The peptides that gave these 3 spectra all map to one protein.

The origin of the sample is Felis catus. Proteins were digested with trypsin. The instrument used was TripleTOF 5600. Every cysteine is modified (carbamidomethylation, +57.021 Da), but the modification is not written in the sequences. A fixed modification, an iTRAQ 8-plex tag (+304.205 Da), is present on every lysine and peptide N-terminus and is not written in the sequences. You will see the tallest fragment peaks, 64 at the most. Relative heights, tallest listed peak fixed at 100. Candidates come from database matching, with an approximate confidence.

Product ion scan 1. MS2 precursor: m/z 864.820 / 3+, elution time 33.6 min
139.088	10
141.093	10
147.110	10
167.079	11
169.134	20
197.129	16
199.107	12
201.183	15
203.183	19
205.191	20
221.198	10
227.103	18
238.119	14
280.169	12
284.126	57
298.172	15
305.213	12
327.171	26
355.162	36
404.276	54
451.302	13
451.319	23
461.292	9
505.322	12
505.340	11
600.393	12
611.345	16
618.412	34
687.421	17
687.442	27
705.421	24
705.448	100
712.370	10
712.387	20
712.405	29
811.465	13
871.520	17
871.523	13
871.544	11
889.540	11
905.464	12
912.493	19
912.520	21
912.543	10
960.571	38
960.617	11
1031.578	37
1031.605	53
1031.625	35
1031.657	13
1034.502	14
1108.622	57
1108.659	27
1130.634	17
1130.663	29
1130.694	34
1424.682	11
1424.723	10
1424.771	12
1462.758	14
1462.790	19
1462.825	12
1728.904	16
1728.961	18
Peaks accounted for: y1 +K at 451.319, y2 +C at 611.345, y3 +T at 712.405, y4 +V at 811.465, y5 +T at 912.520, y7 +PV at 1108.622, y11 at 1462.790, b1 +V at 404.276, b2 +T at 505.322, b3 +L at 618.412, b4 +S at 705.448, b6 +PS at 889.540, b7 +A at 960.571, b8 +A at 1031.605, b9 +V at 1130.663, b3-H2O at 600.393, b4-H2O at 687.442, b6-H2O at 871.520, int VP-CO at 169.134, int VP at 197.129, int PE-CO at 199.107, int PE at 227.103, int PEG at 284.126, int PEGA at 355.162, whole tag at 305.213
Possible identities:
- VTLSPSAAVPEGAPVTVTCK (confidence 0.99)

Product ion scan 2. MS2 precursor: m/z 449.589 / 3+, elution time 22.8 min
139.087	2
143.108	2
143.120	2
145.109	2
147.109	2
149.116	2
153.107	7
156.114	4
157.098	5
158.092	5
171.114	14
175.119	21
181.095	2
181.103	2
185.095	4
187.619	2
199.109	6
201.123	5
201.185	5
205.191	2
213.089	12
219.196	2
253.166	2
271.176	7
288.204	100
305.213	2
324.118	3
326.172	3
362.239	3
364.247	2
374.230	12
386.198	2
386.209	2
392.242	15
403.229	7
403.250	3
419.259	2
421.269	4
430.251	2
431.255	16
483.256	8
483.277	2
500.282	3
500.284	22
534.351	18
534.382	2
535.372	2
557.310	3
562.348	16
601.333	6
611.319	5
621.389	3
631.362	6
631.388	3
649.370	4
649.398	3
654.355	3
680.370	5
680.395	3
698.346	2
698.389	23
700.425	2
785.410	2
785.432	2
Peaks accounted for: y1 +R at 175.119, y2 +I at 288.204, y3 +D at 403.229, y4 +P at 500.282, y5 +T at 601.333, y6 +P at 698.389, y7 +S at 785.410, b1 +S at 392.242, b3 +GL at 562.348, b4 +S at 649.370, y1-NH3 at 158.092, y2-NH3 at 271.176, y3-NH3 at 386.209, y4-NH3 at 483.256, y6-H2O at 680.370, b2-H2O at 431.255, b4-H2O at 631.362, a1 at 364.247, a2 at 421.269, a3 at 534.351, a4 at 621.389, int GL at 171.114, int PT at 199.109, int LS at 201.123, int PD at 213.089, int PDI at 326.172, whole tag at 305.213
Possible identities:
- SGLSPTPDIR (confidence 0.99)

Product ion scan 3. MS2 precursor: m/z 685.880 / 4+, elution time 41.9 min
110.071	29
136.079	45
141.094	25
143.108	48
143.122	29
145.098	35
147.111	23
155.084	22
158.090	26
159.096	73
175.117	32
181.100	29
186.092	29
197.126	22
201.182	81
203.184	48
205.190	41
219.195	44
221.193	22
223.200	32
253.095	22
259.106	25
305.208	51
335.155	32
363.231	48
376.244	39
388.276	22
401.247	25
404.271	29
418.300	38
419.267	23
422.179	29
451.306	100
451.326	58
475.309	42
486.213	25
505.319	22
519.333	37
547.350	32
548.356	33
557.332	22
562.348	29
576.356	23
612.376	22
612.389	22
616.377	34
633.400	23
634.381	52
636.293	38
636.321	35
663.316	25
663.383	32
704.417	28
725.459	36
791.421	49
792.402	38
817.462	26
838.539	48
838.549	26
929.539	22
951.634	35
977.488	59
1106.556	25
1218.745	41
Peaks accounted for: y1 +R at 175.117, y2 +C at 335.155, y3 +S at 422.179, y5 +TL at 636.321, y7 +GV at 792.402, y9 +GQ at 977.488, b2 +VA at 475.309, b3 +H at 612.376, b4 +L at 725.459, b4++ at 363.231, b5 +L at 838.549, b6 +I at 951.634, y1-NH3 at 158.090, b9-H2O at 1218.745, immonium H at 110.071
Possible identities:
- VAHLLISPTAEVVEGQGVTLSCR (confidence 0.99)

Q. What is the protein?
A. Sialic acid binding Ig like lectin 1 (SIGLEC1, A0ABI7YHE5).